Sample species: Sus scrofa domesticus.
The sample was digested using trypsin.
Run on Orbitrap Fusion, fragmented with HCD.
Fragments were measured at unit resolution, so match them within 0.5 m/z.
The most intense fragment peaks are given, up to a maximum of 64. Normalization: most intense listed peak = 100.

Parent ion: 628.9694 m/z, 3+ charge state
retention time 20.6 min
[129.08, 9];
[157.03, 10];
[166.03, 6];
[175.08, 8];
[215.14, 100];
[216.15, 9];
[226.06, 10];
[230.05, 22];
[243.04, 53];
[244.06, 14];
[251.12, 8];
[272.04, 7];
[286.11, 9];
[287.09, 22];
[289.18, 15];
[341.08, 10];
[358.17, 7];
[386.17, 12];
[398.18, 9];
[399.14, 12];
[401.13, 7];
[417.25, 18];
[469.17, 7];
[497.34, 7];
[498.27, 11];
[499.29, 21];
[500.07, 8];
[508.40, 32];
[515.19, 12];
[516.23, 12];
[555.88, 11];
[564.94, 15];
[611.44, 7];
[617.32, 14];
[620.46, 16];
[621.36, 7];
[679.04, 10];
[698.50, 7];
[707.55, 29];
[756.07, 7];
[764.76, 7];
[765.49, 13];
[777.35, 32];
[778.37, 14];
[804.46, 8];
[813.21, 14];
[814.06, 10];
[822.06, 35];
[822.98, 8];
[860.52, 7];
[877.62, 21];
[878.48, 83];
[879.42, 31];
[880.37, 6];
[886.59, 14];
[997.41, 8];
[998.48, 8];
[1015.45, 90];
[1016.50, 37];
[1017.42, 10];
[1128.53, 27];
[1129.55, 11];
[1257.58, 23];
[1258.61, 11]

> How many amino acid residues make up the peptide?
It contains 17 residues.

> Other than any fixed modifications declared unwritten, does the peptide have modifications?
Yes. On the peptide: carbamidomethylation on C11.

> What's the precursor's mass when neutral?
1883.886 Da, the result of (m/z minus 1.00728) times 3.

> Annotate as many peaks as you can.
* 175.08 = y1 +R
* 289.18 = y3 +GG
* 417.25 = y4 +Q
* 516.23 = y5 +V
* 617.32 = y6 +T
* 777.35 = y7 +C[Carbamidomethyl]
* 878.48 = y8 +T
* 1015.45 = y9 +H
* 508.40 = y9++
* 1128.53 = y10 +I
* 564.94 = y10++
* 1257.58 = y11 +E
* 679.04 = y12++ +V
* 707.55 = y13++ +G
* 764.76 = y14++ +D
* 822.06 = y15++ +N
* 886.59 = y16++ +E
* 243.04 = b2 +IE
* 157.03 = y1-H2O
* 272.04 = y3-NH3
* 399.14 = y4-H2O
* 498.27 = y5-H2O
* 997.41 = y9-H2O
* 555.88 = y10-H2O++
* 620.46 = y11-H2O++
* 698.50 = y13-H2O++
* 756.07 = y14-H2O++
* 877.62 = y16-H2O++
* 215.14 = a2
* 499.29 = y5-NH3 or y9-H2O++
* 778.37 = y7 iso1
* 879.42 = y8 iso1
* 1016.50 = y9 iso1
* 1129.55 = y10 iso1
* 1258.61 = y11 iso1

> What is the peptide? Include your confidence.
  IENDGVEIHTC[Carbamidomethyl]TVQGGR, confident

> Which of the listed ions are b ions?
b2.

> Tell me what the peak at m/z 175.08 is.
The peak at m/z 175.08 is the ion y1, which here means the last residue (R), charge 1+.

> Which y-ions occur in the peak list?
y1, y3, y4, y5, y6, y7, y8, y9, y10, y11, y12, y13, y14, y15 and y16.